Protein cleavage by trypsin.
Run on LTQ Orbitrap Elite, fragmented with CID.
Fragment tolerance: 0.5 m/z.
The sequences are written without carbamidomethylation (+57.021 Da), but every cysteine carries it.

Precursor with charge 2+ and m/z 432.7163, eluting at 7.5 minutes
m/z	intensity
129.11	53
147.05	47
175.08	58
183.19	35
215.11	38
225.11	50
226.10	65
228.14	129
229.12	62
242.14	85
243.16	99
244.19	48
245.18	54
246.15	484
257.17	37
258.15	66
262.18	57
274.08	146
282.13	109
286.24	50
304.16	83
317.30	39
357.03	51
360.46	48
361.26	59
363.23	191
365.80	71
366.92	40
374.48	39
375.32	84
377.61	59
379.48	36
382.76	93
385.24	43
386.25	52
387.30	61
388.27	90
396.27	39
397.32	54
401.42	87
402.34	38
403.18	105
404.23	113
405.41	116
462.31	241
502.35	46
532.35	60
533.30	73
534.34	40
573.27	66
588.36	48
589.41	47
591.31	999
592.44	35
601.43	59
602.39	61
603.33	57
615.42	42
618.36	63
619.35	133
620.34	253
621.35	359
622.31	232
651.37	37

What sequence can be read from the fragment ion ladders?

The 2+ precursor ion, m/z 432.7163, has neutral mass 863.418 Da.

y ladder (C-terminus first), start = water + proton (19.018):
y1 175.08: +156.06 = R
y2 262.18: +87.10 = S
y3 363.23: +101.05 = T
y4 462.31: +99.08 = V
y5 591.31: +129.00 = E
Beyond the last y ion, up to the whole peptide (MH+): 273.12 = a gap (could be C(+57.02) + L/I, or S + W, in either order)

b fragments, read from the N-terminus, starting with one proton (1.007):
b2 274.08: +273.07 = a gap (could be C(+57.02) + L/I, or S + W, in either order)
b3 403.18: +129.10 = E
b4 502.35: +99.17 = V
b5 603.33: +100.98 = T
MH+ minus water minus the last b ion: 243.08 = a gap (could be D + K/Q, or E + N, or G + W, or R + S, in either order)

Combined: <gap 273.07>EVTSR. These steps give only the mass of each gap.

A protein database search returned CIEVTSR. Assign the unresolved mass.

C[Carbamidomethyl]I weighs 273.115, for the gap of 273.07.
The peptide's calculated mass is 863.417 Da.

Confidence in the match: 0.98
Annotated peaks:
* 591.31 = y5
* 246.15 = a2
* 462.31 = y4
* 363.23 = y3
* 274.08 = b2
* 403.18 = b3
* 375.32 = a3
* 573.27 = y5-H2O
* 175.08 = y1
* 603.33 = b5
* 262.18 = y2
* 245.18 = y2-NH3
* 502.35 = b4
* 385.24 = b3-H2O
* 592.44 = y5+i